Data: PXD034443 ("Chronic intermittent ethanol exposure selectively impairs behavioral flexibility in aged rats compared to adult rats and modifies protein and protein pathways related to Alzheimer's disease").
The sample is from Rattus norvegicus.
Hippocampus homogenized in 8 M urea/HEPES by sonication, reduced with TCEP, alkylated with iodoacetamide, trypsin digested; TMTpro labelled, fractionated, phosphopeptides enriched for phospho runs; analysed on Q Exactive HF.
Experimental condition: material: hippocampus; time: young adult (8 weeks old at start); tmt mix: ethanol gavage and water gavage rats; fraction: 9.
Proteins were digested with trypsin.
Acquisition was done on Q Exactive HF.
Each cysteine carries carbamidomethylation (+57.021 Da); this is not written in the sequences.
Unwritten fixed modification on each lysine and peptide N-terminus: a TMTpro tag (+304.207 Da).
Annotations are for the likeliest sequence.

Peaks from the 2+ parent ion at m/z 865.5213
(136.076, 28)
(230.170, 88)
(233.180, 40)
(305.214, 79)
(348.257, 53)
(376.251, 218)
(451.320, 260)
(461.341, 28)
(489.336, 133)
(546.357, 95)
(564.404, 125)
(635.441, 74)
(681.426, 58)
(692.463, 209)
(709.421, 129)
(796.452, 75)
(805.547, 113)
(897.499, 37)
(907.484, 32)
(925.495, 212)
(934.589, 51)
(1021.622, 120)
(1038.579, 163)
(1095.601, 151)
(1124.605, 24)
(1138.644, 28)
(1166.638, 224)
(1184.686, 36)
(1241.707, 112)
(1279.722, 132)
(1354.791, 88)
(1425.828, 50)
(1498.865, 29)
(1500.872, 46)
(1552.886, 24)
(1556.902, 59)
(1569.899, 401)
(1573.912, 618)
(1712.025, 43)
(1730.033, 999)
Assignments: 136.076: immonium Y; 305.214: whole tag; 348.257: a1; 376.251: b1; 451.320: y1; 461.341: a2; 489.336: b2; 546.357: b3; 564.404: y2; 635.441: y3; 681.426: a4; 692.463: y4; 709.421: b4; 796.452: b5; 805.547: y5; 897.499: a6; 907.484: b6-H2O; 925.495: b6; 934.589: y6; 1021.622: y7; 1038.579: b7; 1095.601: b8; 1138.644: a9; 1166.638: b9; 1184.686: y8; 1241.707: y9; 1279.722: b10; 1354.791: y10; 1730.033: parent
Sequence: ALGYSELGAIK
Confidence in the match: near certain
Next best: none found
Calculated mass: 1729.0271 Da
Precursor error: +0.5 ppm
Cleavages seen: 10 of 10
Precursor neutral mass: 1729.028 Da
Peptide ends: one end was not made by the enzyme